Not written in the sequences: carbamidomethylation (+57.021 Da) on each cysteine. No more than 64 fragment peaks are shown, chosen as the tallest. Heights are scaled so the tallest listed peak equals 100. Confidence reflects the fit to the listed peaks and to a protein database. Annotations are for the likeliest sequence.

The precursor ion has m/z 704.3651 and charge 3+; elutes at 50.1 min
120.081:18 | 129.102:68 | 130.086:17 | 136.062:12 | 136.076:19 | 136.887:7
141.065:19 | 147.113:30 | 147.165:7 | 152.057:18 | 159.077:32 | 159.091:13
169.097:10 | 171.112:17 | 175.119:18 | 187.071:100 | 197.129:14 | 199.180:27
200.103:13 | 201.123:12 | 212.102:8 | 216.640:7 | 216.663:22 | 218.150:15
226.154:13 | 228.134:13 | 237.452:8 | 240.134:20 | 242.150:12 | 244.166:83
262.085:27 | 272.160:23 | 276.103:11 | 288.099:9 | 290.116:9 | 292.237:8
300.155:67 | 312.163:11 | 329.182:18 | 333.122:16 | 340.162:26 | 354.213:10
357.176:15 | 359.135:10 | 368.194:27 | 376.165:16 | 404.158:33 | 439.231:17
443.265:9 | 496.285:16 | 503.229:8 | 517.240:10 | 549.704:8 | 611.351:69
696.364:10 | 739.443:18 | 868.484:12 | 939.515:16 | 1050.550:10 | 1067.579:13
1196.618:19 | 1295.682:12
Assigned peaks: 187.07: b2 | 244.17: y2 | 611.35: y6 | 129.10: y1-18 | 300.16: b3 | 159.08: a2 | 147.11: y1 | 262.09: internal GGM(ox) | 368.19: internal PAAQ | 272.16: a3 | 240.13: internal PAA | 1196.62: y11 | 329.18: internal AEK | 739.44: y7 | 130.09: y1-17 | 171.11: internal LG | 333.12: internal GGM(ox)A | 939.52: y9 | 357.18: internal VEQ | 228.13: internal LGG | 200.10: internal QA | 226.15: y2-18 | 1067.58: y10 | 242.15: internal AAV | 1295.68: y12 | 868.48: y8 | 276.10: internal GM(ox)A | 169.10: internal PA | 1050.55: y10-17 | 354.21: y3-18 | 290.12: internal M(ox)AA | 443.27: y4
Proposed peptide: GEILGGM(ox)AAVEQAEKPAAQPK
Certainty: 0.99
Not ruled out: none
Intensity explained: 66%
Cleavages seen: 12 of 20
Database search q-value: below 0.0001
Protein's organism: Proteus mirabilis
Neutral mass: 2110.073 Da

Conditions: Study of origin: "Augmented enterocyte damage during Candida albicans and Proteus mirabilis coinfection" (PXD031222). Organisms in this study: Candida albicans and Proteus mirabilis HI4320. Sample conditions: strain: HI4320; medium: KBM cell culture medium; treatment: none (unconditioned medium); time: 5 h. Protein digestion was performed with trypsin. Instrument = Q Exactive HF.